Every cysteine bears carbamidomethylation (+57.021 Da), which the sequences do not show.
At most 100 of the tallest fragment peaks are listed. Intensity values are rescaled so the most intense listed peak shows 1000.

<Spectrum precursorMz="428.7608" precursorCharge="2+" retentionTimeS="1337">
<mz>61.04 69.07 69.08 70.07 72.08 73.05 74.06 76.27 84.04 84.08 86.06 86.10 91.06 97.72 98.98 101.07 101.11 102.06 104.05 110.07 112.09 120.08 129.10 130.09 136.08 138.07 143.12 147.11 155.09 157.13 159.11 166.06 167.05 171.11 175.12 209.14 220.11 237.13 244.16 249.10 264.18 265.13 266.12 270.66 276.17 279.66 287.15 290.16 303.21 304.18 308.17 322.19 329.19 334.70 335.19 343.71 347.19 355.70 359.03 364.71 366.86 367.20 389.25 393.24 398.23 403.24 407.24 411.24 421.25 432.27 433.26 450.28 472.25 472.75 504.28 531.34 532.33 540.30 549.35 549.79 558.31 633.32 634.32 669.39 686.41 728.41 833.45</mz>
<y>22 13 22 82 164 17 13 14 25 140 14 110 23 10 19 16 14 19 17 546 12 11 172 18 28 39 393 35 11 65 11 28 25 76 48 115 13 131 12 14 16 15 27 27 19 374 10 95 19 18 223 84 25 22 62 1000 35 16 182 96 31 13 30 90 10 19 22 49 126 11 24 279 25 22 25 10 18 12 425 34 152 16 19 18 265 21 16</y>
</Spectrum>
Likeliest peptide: AVHVFRK (confidence 99%)
Precursor mass error: -1.0 ppm
Intensity explained: 66%
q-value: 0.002
Source protein: Transthyretin (TTR, P02766)
Protein's organism: Homo sapiens
Precursor neutral mass: 855.507 Da
Cleavage: one end was not made by the enzyme
Order taken from the database: none
Interpreted peaks: 72.08 [V immonium], 84.08 [K-NH3 immonium], 101.11 [K immonium], 110.07 [H immonium], 112.09 [R-NH3 immonium], 120.08 [F immonium], 129.10 [y1-H2O], 130.09 [y1-NH3], 143.12 [a2], 147.11 [y1], 171.11 [b2], 209.14 [int VH-CO], 237.13 [int VH], 290.16 [b3-H2O], 303.21 [y2], 304.18 [int FR], 308.17 [b3], 335.19 [y5-NH3^2+], 343.71 [y5^2+], 347.19 [b6-NH3^2+], 393.24 [y6^2+], 403.24 [int VFR], 407.24 [b4], 432.27 [y3-H2O], 433.26 [y3-NH3], 450.28 [y3], 531.34 [y4-H2O], 540.30 [int HVFR], 549.35 [y4], 686.41 [y5]

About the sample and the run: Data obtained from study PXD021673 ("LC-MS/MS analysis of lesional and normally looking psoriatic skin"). The sample derives from Homo sapiens. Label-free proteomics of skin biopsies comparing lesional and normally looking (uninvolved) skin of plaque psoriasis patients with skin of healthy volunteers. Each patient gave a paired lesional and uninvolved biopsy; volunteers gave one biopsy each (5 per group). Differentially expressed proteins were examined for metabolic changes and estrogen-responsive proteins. Sample details: material: healthy skin; clinical group: healthy volunteer. The protease used was trypsin. The mass spectrometer used was Q Exactive, with HCD as the fragmentation method.